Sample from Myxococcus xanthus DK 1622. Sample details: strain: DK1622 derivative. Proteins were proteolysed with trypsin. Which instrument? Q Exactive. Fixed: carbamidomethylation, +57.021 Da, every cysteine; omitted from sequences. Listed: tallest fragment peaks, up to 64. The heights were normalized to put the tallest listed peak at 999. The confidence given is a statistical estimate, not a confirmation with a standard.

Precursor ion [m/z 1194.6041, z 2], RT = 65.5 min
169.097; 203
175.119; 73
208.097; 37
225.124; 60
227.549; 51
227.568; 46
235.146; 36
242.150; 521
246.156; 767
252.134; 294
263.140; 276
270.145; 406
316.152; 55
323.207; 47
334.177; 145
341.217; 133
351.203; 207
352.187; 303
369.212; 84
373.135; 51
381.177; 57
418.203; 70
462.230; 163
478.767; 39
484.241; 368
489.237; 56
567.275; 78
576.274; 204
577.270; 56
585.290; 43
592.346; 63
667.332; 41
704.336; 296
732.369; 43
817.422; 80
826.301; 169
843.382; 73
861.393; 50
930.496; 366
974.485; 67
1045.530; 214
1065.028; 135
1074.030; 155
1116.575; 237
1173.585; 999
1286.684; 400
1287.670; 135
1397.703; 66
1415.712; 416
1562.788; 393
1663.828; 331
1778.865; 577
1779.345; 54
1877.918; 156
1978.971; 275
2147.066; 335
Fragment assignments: y1 (175.119), y2 (246.156), y4 (418.203), y5 (489.237), y6 (576.274), y7 (704.336), y8 (817.422), y9 (930.496), y10 (1045.530), y11 (1116.575), y12 (1173.585), y13 (1286.684), y14 (1415.712), y15 (1562.788), y16 (1663.828), y17 (1778.865), y18 (1877.918), y19 (1978.971), y21 (2147.066), y21²⁺ (1074.030), b2 (242.150), y14-H2O (1397.703), y21-H2O²⁺ (1065.028), b2-NH3 (225.124), b6-H2O (592.346), internal PA (169.097), internal PAT-H2O (252.134), internal PAT (270.145), internal TVD (316.152), internal PATV (369.212), internal PATVD (484.241), internal PATVDT (585.290)
Top candidate: LQPATVDTFELGADLIQSAGDAR, confident
Chemical formula: C103H166N28O37 | Intensity explained: 79% | Backbone bonds with an ion: 19 of 22 | From protein: Transporter, outer membrane receptor (OMR) family (MXAN_4365, Q1D485) | Organism: Myxococcus xanthus | Observed mass: 2387.194 Da